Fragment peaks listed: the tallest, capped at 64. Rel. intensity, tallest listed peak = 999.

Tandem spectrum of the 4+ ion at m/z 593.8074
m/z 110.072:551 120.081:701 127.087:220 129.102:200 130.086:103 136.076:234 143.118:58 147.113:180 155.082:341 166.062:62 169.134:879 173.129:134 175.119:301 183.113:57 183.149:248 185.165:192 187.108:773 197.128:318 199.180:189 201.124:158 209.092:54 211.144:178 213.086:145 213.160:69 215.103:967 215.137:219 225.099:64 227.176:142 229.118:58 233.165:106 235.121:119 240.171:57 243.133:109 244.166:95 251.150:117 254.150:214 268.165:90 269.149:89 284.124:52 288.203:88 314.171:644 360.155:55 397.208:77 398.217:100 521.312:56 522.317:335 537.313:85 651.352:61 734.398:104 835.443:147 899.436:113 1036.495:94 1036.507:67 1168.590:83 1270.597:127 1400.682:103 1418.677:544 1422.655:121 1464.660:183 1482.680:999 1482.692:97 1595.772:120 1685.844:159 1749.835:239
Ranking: {"DVVLPVGPLPDFSHTM(ox)EPHLR": "confident, 99%"}
PTMs: oxidation on M16 | Molecular formula: C107H166N28O31S | Precursor mass error: +0.4 ppm | Cleavages seen: 12 of 20 | Taxon: Spodoptera frugiperda | Observed mass: 2371.200 Da
Marked peaks: 110.072: immonium H; 120.081: immonium F; 127.087: internal GP-CO; 155.082: internal GP; 169.134: internal PV-CO; 175.119: y1; 183.149: internal LP-CO; 185.165: internal VL-CO; 187.108: a2; 197.128: internal PV; 211.144: internal LP; 213.086: internal PD; 213.160: internal VL; 215.103: b2; 225.099: internal SH; 251.150: internal HL; 254.150: internal PVG; 268.165: internal GPL; 288.203: y2; 314.171: b3; 360.155: internal PDF; 522.317: y4; 651.352: y5; 734.398: y6-CH4SO; 835.443: y7-CH4SO; 899.436: y7; 1036.495: y8; 1270.597: y10; 1418.677: y12-CH4SO; 1464.660: y12-H2O; 1482.680: y12; 1595.772: y13; 1685.844: y15-CH4SO; 1749.835: y15

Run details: Species listed for the study: Spodoptera frugiperda and Trichoplusia ni. The sample: strain: Sf21; material: cells; extract: tryptic peptides, high pH reversed-phase prefractionated; method: MaxQuant Andromeda peak list, HCD FTMS. Protein cleavage by trypsin. Processing: isotope clusters collapsed and converted to charge 1; other peaks left as measured.